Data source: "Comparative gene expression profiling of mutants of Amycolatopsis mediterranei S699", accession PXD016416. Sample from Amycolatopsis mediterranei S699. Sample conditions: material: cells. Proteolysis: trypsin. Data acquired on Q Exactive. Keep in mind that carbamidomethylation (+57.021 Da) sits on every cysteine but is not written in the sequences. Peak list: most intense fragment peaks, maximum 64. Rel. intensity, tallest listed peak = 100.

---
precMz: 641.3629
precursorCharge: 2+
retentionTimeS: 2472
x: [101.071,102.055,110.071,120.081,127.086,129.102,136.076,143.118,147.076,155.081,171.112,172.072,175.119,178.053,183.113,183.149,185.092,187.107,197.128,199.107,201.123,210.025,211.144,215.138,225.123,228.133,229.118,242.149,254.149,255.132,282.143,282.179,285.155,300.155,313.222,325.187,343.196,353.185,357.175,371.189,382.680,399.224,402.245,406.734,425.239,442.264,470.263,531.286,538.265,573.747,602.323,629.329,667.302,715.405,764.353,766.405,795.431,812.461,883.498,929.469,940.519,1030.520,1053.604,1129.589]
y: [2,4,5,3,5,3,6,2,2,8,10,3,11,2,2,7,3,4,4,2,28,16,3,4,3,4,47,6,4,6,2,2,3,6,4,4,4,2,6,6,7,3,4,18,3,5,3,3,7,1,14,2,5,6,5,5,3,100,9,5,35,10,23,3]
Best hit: VELGAPIAENIR
Chance of being right: 99%
Formula: C56H96N16O18; Intensity explained: 70%; Cleavages seen: 9 of 11; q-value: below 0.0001; From protein: Fructose-1,6-bisphosphatase (glpX, A0A9R0UD66); Protein positions: 128-139
Assignments:
y1 175.119
y3 402.245
y4 531.286
y5 602.323
y6 715.405
y7 812.461
y7 2+ 406.734
y8 883.498
y9 940.519
y10 1053.604
b2 229.118
b4 399.224
b5 470.263
y7-NH3 795.431
a2 201.123
a5 442.264
internal LG-CO 143.118
internal LG 171.112
internal PI-CO 183.149
internal PI 211.144
internal NI 228.133
internal LGA 242.149
internal ELG-H2O 282.143
internal API 282.179
internal ELG 300.155
internal ENI 357.175
internal ELGA 371.189
imm E 102.055
Probably mixed in: GPVTYTDLYVR, charge 2, m/z 642.34; its peaks: b2 155.081, b3 254.149, y6 766.405, y7 929.469, y8 1030.520, y9 1129.589